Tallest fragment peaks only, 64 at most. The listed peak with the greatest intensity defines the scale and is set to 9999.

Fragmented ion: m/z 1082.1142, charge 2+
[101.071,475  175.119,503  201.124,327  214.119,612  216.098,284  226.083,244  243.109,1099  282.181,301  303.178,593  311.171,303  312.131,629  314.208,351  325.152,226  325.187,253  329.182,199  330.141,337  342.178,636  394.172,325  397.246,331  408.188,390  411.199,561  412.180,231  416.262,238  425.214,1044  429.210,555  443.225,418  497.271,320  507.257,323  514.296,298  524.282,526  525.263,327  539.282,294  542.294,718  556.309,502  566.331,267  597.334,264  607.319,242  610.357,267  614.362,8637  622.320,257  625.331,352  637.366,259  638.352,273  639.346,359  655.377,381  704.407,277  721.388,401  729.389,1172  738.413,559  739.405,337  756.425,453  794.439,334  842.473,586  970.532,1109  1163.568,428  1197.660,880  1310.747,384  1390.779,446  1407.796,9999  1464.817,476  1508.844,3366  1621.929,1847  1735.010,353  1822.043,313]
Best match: VNQSLLTPLNLQIDPTIQR (99%)
Formula: C95H163N27O30; Monoisotopic mass: 2162.2059 Da; Protein: Keratin, type II cytoskeletal 6A (KRT6A, P02538); Residues: 140-158
Interpreted peaks:
[101.071,475 [imm(Q)]  175.119,503 [y1]  201.124,327 [internal SL]  214.119,612 [b2]  216.098,284 [internal QS]  226.083,244 [?]  243.109,1099 [internal NQ]  282.181,301 [?]  303.178,593 [y2]  311.171,303 [internal QSL-H2O]  312.131,629 [internal NQS-H2O]  314.208,351 [internal SLL]  325.152,226 [b3-NH3]  325.187,253 [internal PLN]  329.182,199 [internal QSL]  330.141,337 [internal NQS]  342.178,636 [b3]  394.172,325 [?]  397.246,331 [?]  408.188,390 [?]  411.199,561 [b4-H2O]  412.180,231 [b4-NH3]  416.262,238 [y3]  425.214,1044 [?]  429.210,555 [b4]  443.225,418 [internal NQSL]  497.271,320 [?]  507.257,323 [?]  514.296,298 [a5]  524.282,526 [b5-H2O]  525.263,327 [b5-NH3]  539.282,294 [?]  542.294,718 [b5]  556.309,502 [?]  566.331,267 [internal PLNLQ]  597.334,264 [y5-NH3]  607.319,242 [?]  610.357,267 [?]  614.362,8637 [y5]  622.320,257 [?]  625.331,352 [?]  637.366,259 [b6-H2O]  638.352,273 [b6-NH3]  639.346,359 [?]  655.377,381 [b6]  704.407,277 [y12++]  721.388,401 [?]  729.389,1172 [y6]  738.413,559 [b7-H2O]  739.405,337 [b7-NH3]  756.425,453 [b7]  794.439,334 [?]  842.473,586 [y7]  970.532,1109 [y8]  1163.568,428 [?]  1197.660,880 [y10]  1310.747,384 [y11]  1390.779,446 [y12-NH3]  1407.796,9999 [y12]  1464.817,476 [?]  1508.844,3366 [y13]  1621.929,1847 [y14]  1735.010,353 [y15]  1822.043,313 [y16]]

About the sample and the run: The sample material stems from Homo sapiens. The sample: material: stimulated saliva; extract: LysC and trypsin digest; method: nano-LC C18 reversed phase, Q Exactive HF, top12 DDA HCD. Fragment ions were generated by HCD.